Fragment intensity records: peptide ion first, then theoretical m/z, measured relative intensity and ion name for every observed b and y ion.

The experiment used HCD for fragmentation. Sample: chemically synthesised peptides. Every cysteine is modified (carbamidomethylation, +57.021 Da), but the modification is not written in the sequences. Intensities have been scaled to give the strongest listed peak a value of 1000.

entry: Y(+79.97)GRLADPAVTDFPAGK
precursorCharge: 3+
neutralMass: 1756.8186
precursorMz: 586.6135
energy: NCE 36
peak_list:
  147.1128: 50  # y1+
  204.1343: 110  # y2+
  275.1714: 50  # y3+
  372.2242: 540  # y4+
  378.6574: 30  # b6++
  427.1838: 80  # b7++
  457.1595: 40  # b3+
  462.7024: 60  # b8++
  512.2366: 20  # b9++
  519.2925: 240  # y5+
  570.2436: 50  # b4+
  634.3195: 120  # y6+
  641.2807: 110  # b5+
  735.3672: 290  # y7+
  756.3076: 1000  # b6+
  834.4356: 120  # y8+
  853.3604: 30  # b7+
  905.4727: 20  # y9+
  924.3975: 360  # b8+
  1023.4659: 20  # b9+

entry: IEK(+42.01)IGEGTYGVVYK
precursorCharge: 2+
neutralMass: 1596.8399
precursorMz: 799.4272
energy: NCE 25
peak_list:
  147.1128: 40  # y1+
  243.1339: 60  # b2+
  310.1761: 120  # y2+
  409.2445: 140  # y3+
  413.2395: 790  # b3+
  508.3130: 30  # y4+
  526.3235: 160  # b4+
  565.3344: 60  # y5+
  583.3450: 30  # b5+
  593.3112: 10  # y11++
  678.3639: 300  # y12++
  712.3876: 40  # b6+
  728.3978: 70  # y6+
  742.8852: 70  # y13++
  829.4454: 30  # y7+
  886.4669: 250  # y8+
  1015.5095: 120  # y9+
  1072.5310: 1000  # y10+
  1185.6150: 470  # y11+
  1189.6100: 40  # b11+
  1288.6783: 40  # b12+
  1355.7206: 110  # y12+

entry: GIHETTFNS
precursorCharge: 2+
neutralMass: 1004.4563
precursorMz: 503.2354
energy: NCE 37
peak_list:
  106.0499: 810  # y1+
  171.1128: 60  # b2+
  220.0928: 390  # y2+
  308.1717: 1000  # b3+
  437.2143: 920  # b4+
  538.2620: 450  # b5+
  639.3097: 550  # b6+
  786.3781: 160  # b7+

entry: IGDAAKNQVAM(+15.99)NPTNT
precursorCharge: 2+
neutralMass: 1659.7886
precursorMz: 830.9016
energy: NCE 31
peak_list:
  120.0655: 10  # y1+
  171.1128: 130  # b2+
  234.1084: 220  # y2+
  286.1397: 170  # b3+
  335.1561: 70  # y3+
  357.1768: 100  # b4+
  428.2140: 160  # b5+
  432.2089: 1000  # y4+
  449.2431: 10  # b9++
  484.7616: 40  # b10++
  546.2518: 230  # y5+
  556.3090: 120  # b6+
  558.2793: 80  # b11++
  615.3008: 160  # b12++
  663.8271: 30  # b13++
  670.3519: 110  # b7+
  688.3354: 40  # y13++
  693.2872: 50  # y6+
  714.3510: 30  # b14++
  764.3243: 100  # y7+
  771.3725: 30  # b15++
  798.4105: 180  # b8+
  863.3928: 30  # y8+
  897.4789: 380  # b9+
  968.5160: 180  # b10+
  1115.5514: 170  # b11+
  1229.5942: 390  # b12+
  1233.5892: 40  # y11+
  1304.6263: 20  # y12+
  1427.6947: 20  # b14+

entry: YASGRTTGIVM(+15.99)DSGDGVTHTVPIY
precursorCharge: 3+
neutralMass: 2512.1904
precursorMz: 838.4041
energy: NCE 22
peak_list:
  182.0812: 116  # y1+
  235.1077: 21  # b2+
  295.1652: 21  # y2+
  392.2180: 600  # y3+
  454.2352: 21  # b9++
  503.7694: 21  # b10++
  577.2872: 32  # b11++
  634.8006: 32  # b12++
  678.3167: 32  # b13++
  737.3577: 11  # b7+
  764.3408: 21  # b15++
  830.4407: 21  # y7+
  842.3858: 11  # b17++
  907.4632: 63  # b9+
  961.4391: 21  # b19++
  986.5306: 21  # y9+
  989.9750: 21  # y19++
  1006.5316: 53  # b10+
  1011.9629: 116  # b20++
  1061.4971: 1000  # b21++
  1110.0236: 11  # b22++
  1140.0522: 11  # y22++
  1158.5790: 32  # y11+
  1166.5656: 147  # b23++
  1245.6110: 11  # y12+
  1268.5940: 21  # b12+
  1360.6379: 21  # y13+

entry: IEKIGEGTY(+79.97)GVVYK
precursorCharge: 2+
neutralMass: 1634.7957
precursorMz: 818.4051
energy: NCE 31
peak_list:
  147.1128: 150  # y1+
  243.1339: 180  # b2+
  310.1761: 500  # y2+
  371.2289: 230  # b3+
  409.2445: 180  # y3+
  484.3130: 460  # b4+
  508.3130: 20  # y4+
  541.3344: 70  # b5+
  564.7523: 30  # b10++
  565.3344: 80  # y5+
  633.2943: 20  # y11++
  670.3770: 100  # b6+
  697.3418: 540  # y12++
  727.3985: 30  # b7+
  761.8631: 100  # y13++
  808.3641: 90  # y6+
  828.4462: 30  # b8+
  909.4117: 70  # y7+
  966.4332: 380  # y8+
  1095.4758: 70  # y9+
  1128.4973: 50  # b10+
  1152.4973: 1000  # y10+
  1227.5657: 110  # b11+
  1265.5813: 390  # y11+
  1326.6342: 140  # b12+
  1393.6763: 70  # y12+
  1489.6974: 20  # b13+